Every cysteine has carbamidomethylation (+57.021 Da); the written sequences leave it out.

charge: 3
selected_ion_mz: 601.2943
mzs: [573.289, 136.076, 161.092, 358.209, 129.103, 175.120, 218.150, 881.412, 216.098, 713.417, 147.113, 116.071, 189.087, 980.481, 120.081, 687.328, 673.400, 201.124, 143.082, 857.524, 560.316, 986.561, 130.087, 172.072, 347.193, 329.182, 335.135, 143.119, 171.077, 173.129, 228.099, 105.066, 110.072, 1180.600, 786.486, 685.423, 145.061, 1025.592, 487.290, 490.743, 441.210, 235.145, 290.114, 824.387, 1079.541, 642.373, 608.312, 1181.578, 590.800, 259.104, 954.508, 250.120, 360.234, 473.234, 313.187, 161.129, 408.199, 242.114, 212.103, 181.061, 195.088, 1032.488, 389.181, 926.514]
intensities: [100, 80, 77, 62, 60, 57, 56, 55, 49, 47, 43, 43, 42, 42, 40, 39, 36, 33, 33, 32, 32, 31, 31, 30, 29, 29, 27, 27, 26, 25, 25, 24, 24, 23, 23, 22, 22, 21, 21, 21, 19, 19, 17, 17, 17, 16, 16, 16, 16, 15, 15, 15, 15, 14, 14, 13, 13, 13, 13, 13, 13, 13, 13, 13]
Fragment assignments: 110.072 = imm H, 129.103 = y1-18, 130.087 = y1-17, 136.076 = imm Y, 147.113 = y1, 161.092 = a2, 171.077 = b2-18, 189.087 = b2, 228.099 = b3-18, 259.104 = internal-SGN, 329.182 = y3-18, 335.135 = internal-GNY, 347.193 = y3, 408.199 = internal-VGHN, 441.210 = y8^2, 490.743 = y9^2, 573.289 = y5, 590.800 = y11^2, 687.328 = y6, 824.387 = y7, 881.412 = y8, 980.481 = y9, 1079.541 = y10, 1180.600 = y11
Sequence: TSGNYVTVVGHNPEE[+14.0157]GK, 25%
Observed mass: 1800.861 Da

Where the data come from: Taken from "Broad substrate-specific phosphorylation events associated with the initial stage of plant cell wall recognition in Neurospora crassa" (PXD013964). In terms of species, the sample is from Neurospora crassa. Experimental condition: strain: FGSC 2489; genotype: wild type; medium: Vogel's salts, pre-grown on 2% sucrose; treatment: cellobiose; dose: 0.5%; time: 2 minute. Peptides were produced with trypsin as the protease. Acquisition was done on Q Exactive.